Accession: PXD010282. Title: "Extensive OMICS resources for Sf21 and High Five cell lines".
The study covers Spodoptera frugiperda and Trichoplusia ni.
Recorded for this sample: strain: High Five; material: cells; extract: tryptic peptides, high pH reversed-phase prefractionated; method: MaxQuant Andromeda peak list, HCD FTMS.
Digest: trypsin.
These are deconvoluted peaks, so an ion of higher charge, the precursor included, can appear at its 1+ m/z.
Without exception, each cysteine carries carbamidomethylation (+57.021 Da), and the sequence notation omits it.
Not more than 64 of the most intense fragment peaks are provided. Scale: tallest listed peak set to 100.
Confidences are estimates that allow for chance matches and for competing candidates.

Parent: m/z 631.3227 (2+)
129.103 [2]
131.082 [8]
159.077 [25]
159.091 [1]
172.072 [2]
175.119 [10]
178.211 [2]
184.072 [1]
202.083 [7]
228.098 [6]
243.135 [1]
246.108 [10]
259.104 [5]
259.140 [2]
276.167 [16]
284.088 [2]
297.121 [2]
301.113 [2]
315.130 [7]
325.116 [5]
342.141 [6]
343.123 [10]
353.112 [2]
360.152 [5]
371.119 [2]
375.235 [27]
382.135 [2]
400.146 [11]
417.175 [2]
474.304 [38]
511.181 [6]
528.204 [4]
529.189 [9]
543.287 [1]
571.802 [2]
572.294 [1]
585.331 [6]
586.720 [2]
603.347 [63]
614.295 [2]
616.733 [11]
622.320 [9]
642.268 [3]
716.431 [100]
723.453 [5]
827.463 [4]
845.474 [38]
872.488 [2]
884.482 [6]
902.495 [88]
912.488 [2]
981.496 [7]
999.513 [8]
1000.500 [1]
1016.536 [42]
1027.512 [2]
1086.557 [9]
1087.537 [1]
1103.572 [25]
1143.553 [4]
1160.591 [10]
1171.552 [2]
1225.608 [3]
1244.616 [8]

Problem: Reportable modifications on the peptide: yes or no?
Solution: Negative.

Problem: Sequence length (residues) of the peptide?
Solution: Residue count: 12.

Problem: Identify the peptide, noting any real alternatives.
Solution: {"TGSNGELEVVTR": 0.99}

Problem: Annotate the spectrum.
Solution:
y1	175.119
y2	276.167
y3	375.235
y4	474.304
y5	603.347
y6	716.431
y7	845.474
y8	902.495
y9	1016.536
y10	1103.572
y11	1160.591
b2	159.077
b3	246.108
b4	360.152
b5	417.175
b11	1087.537
y2-NH3	259.140
y5-H2O	585.331
y7-H2O	827.463
y8-H2O	884.482
y9-NH3	999.513
y10-H2O^2+	543.287
b3-H2O	228.098
b4-H2O	342.141
b4-NH3	343.123
b5-NH3	400.146
b6-H2O	528.204
b6-NH3	529.189
b7-NH3	642.268
a2	131.082
parent-H2O^2+	622.320
int. NG	172.072
int. SN-H2O	184.072
int. SN	202.083
int. EL	243.135
int. GSN	259.104
int. NGE	301.113